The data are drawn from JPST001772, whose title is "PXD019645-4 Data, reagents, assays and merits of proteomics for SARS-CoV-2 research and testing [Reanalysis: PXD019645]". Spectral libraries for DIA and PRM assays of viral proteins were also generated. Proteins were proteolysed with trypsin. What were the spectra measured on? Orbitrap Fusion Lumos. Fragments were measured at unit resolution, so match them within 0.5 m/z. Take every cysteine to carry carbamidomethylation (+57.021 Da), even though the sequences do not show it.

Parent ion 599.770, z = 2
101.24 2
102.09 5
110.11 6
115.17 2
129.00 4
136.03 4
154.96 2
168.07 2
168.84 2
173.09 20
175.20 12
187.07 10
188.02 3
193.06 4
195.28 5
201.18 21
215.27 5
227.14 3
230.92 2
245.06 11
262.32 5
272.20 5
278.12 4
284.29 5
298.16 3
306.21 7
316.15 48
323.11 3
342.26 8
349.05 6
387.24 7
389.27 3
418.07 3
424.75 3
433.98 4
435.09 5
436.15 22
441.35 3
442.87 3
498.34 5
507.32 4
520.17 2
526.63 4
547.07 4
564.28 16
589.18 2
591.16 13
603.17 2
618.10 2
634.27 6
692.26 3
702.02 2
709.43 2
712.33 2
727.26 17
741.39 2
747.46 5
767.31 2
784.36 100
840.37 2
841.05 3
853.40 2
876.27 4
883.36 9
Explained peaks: 175.20 (y1+ +R), 262.32 (y2+ +S), 349.05 (y3+ +S), 436.15 (y4+ +S), 564.28 (y5+ +Q), 727.26 (y6+ +Y), 784.36 (y7+ +G), 883.36 (y8+ +V), 201.18 (b2+ +AE), 316.15 (b3+ +D), 245.06 (y2-NH3+), 709.43 (y6-H2O+), 298.16 (b3-H2O+), 173.09 (a2+), 387.24 (a4+), 136.03 (imm. Y)
Possible peptides:
1. AEDVGYQSSSR: 99%
Formula: C48H75N15O21
Monoisotopic mass: 1197.5262 Da
Explained intensity: 62%
Bonds covered: 9 of 10
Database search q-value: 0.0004
Precursor neutral mass: 1197.525 Da